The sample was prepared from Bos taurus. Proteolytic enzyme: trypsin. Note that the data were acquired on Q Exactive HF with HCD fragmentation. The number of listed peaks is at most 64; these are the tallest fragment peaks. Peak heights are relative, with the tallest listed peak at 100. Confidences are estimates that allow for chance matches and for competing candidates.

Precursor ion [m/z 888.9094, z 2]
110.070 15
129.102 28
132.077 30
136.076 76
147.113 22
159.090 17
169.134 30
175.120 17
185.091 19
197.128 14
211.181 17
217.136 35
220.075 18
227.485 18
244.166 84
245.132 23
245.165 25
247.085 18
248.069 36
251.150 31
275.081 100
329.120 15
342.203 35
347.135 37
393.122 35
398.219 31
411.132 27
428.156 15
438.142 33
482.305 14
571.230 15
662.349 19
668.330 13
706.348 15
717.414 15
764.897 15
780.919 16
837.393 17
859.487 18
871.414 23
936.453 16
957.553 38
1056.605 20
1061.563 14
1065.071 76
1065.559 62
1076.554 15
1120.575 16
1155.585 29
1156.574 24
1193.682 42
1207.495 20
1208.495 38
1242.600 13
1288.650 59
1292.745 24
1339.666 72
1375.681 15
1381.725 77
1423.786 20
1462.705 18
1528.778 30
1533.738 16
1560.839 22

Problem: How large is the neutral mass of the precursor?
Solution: A neutral mass of 1775.804 Da follows from (m/z − 1.00728) × 2.

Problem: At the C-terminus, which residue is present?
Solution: Lysine [K].

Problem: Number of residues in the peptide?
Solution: Residue count: 14.

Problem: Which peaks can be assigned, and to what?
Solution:
147.113,y1
244.166,y2
668.330,y5
1155.585,y9
1242.600,y10
1339.666,y11
275.081,b2
438.142,b3
129.102,y1-H2O
247.085,a2
136.076,immonium Y

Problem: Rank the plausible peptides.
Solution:
  NC[Carbamidomethyl]YPSPLNYYNFPK - 99%
Likely interfering peptide: C[Carbamidomethyl]SYQPSVEGVHMVHVTFAGVPIPR/3 at m/z 889.77, with y1 175.120, b2 248.069, b3 411.132, y4 482.305, y9 957.553, y11 1193.682, y12 1292.745, y13 1423.786, y14 1560.839